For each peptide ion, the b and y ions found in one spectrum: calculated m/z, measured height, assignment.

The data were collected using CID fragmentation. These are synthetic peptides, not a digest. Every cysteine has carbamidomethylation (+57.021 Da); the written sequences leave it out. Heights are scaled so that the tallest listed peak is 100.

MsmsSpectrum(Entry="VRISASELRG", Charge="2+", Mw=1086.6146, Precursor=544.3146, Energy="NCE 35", mzs=[256.177, 345.224, 372.206, 456.293, 474.267, 494.780, 506.799, 527.330, 561.299, 614.362, 632.336, 719.368, 743.405, 832.452, 856.489], intensities=[10, 73, 5, 5, 2, 5, 37, 15, 7, 7, 7, 20, 100, 37, 10], assignment=["b2", "y3", "b7²⁺", "b4", "y4", "y9²⁺", "b9²⁺", "b5", "y5", "b6", "y6", "y7", "b7", "y8", "b8"])

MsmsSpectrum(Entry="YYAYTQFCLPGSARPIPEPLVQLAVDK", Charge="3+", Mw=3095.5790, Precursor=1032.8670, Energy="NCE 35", mzs=[327.134, 398.171, 561.234, 604.848, 662.282, 772.456, 787.967, 790.341, 823.485, 839.888, 867.001, 895.512, 937.409, 944.039, 944.956, 982.593, 1000.581, 1080.596, 1097.440, 1154.130, 1208.688, 1210.524, 1212.606, 1218.159, 1268.683, 1350.215, 1368.696, 1385.734, 1418.825, 1475.744], intensities=[3, 5, 2, 2, 1, 3, 6, 4, 5, 4, 4, 4, 4, 100, 27, 4, 21, 40, 2, 44, 9, 19, 3, 23, 46, 21, 5, 22, 5, 2], assignment=["b2", "b3", "b4", "y11²⁺", "b5", "y7", "y14²⁺", "b6", "y15²⁺", "b14²⁺", "y16²⁺", "y17²⁺", "b7", "y18²⁺", "b16²⁺", "y9", "y19²⁺", "y20²⁺", "b8", "y21²⁺", "y11", "b9", "b21²⁺", "y22²⁺", "y23²⁺", "y24²⁺", "b24²⁺", "y25²⁺", "y13", "b26²⁺"])

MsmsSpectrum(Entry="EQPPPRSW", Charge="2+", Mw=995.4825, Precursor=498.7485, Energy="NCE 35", mzs=[205.097, 258.108, 292.129, 370.198, 396.704, 434.227, 448.230, 545.283, 642.336, 739.389, 792.400], intensities=[3, 8, 2, 100, 2, 3, 1, 3, 8, 30, 2], assignment=["y1", "b2", "y2", "y6²⁺", "b7²⁺", "y7²⁺", "y3", "y4", "y5", "y6", "b7"])

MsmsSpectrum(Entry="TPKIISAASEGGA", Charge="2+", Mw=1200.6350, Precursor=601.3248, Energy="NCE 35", mzs=[204.098, 327.203, 333.140, 356.224, 420.173, 435.258, 440.287, 491.210, 499.779, 502.275, 528.290, 550.801, 553.371, 556.801, 562.247, 640.403, 649.279, 711.440, 762.363, 782.477, 869.509, 875.447, 998.552, 1003.542, 1055.573], intensities=[4, 3, 4, 2, 18, 3, 4, 24, 9, 100, 26, 5, 57, 30, 13, 10, 20, 14, 4, 29, 13, 4, 20, 4, 4], assignment=["y3", "b3", "y4", "b7²⁺", "y5", "b9²⁺", "b4", "y6", "b10²⁺", "y11²⁺", "b11²⁺", "y12²⁺", "b5", "b12²⁺", "y7", "b6", "y8", "b7", "y9", "b8", "b9", "y10", "b10", "y11", "b11"])

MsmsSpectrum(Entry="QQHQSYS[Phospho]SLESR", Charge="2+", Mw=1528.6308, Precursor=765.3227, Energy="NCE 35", mzs=[257.124, 262.151, 386.672, 391.194, 394.183, 461.189, 470.171, 504.278, 513.688, 522.242, 568.735, 570.229, 591.310, 609.274, 634.751, 637.264, 678.267, 701.293, 758.308, 772.337, 921.371, 1008.403, 1136.462, 1139.452, 1268.494, 1273.521, 1355.526], intensities=[5, 51, 2, 30, 10, 5, 3, 20, 6, 10, 4, 4, 52, 8, 7, 100, 8, 97, 47, 3, 21, 45, 5, 3, 10, 11, 3], assignment=["b2", "y2", "b6²⁺", "y3", "b3", "y7²⁺", "b7²⁺", "y4", "b8²⁺", "b4", "y9²⁺", "b9²⁺", "y5", "b5", "b10²⁺", "y10²⁺", "b11²⁺", "y11²⁺", "y6", "b6", "y7", "y8", "y9", "b9", "b10", "y10", "b11"])

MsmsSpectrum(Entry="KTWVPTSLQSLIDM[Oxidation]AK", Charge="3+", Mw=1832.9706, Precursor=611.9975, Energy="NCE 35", mzs=[218.150, 353.694, 365.185, 397.210, 416.229, 457.261, 461.239, 480.212, 515.298, 517.781, 521.290, 561.297, 564.806, 593.296, 621.348, 660.347, 677.890, 706.380, 709.882, 713.398, 735.404, 793.412, 800.430, 808.921, 844.440, 853.445, 913.514, 921.471, 1041.573, 1128.605], intensities=[1, 5, 5, 7, 4, 6, 12, 39, 89, 4, 24, 2, 10, 100, 7, 28, 26, 26, 11, 3, 8, 43, 10, 7, 15, 2, 12, 11, 7, 2], assignment=["y2", "y6²⁺", "y3", "y7²⁺", "b3", "b8²⁺", "y8²⁺", "y4", "b4", "y9²⁺", "b9²⁺", "y10²⁺", "b10²⁺", "y5", "b11²⁺", "y12²⁺", "b12²⁺", "y6", "y13²⁺", "b6", "b13²⁺", "y7", "b7", "b14²⁺", "b15²⁺", "y15²⁺", "b8", "y8", "b9", "b10"])

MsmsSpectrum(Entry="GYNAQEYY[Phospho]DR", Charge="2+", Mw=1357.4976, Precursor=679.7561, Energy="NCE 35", mzs=[221.092, 290.146, 335.135, 406.172, 477.174, 512.692, 533.176, 534.231, 569.714, 651.245, 663.273, 696.239, 825.281, 826.337, 953.340, 1024.377, 1069.366, 1138.420, 1184.393], intensities=[6, 11, 21, 41, 6, 2, 60, 33, 84, 6, 37, 100, 41, 28, 28, 66, 10, 15, 7], assignment=["b2", "y2", "b3", "b4", "y6²⁺", "y7²⁺", "y3", "b5", "y8²⁺", "y9²⁺", "b6", "y4", "y5", "b7", "y6", "y7", "b8", "y8", "b9"])